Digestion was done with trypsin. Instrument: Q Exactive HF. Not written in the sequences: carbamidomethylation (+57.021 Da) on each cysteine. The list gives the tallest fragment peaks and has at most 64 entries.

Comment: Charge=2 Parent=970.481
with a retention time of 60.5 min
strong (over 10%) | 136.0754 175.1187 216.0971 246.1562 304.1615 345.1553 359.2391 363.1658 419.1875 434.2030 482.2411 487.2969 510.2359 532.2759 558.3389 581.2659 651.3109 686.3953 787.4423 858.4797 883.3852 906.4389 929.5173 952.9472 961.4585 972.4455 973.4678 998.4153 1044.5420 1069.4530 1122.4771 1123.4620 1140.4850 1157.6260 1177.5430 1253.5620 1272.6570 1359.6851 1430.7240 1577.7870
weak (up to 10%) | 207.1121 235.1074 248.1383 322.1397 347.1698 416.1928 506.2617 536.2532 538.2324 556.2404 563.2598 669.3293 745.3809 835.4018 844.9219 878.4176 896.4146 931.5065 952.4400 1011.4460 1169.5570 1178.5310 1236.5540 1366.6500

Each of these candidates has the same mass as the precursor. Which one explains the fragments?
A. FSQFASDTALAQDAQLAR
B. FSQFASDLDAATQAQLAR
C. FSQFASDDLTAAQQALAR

Select B (FSQFASDLDAATQAQLAR). The number of matched b and y ions is 14 for A, 21 for B and 16 for C.

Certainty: high, 99%
Explained peaks:
  175.12 y1
  246.16 y2
  359.24 y3
  487.30 y4
  558.34 y5
  686.40 y6
  787.44 y7
  858.48 y8
  929.52 y9
  1044.54 y10
  1157.63 y11
  1272.66 y12
  1359.69 y13
  1430.72 y14
  1577.79 y15
  235.11 b2
  363.17 b3
  510.24 b4
  581.27 b5
  896.41 b8
  1011.45 b9
  844.92 y16-NH3++
  345.16 b3-H2O
  563.26 b5-H2O
  1236.55 b12-H2O
  207.11 a2
  482.24 a4
  216.10 int(SQ)
  347.17 int(QFA)
  434.20 int(SQFA)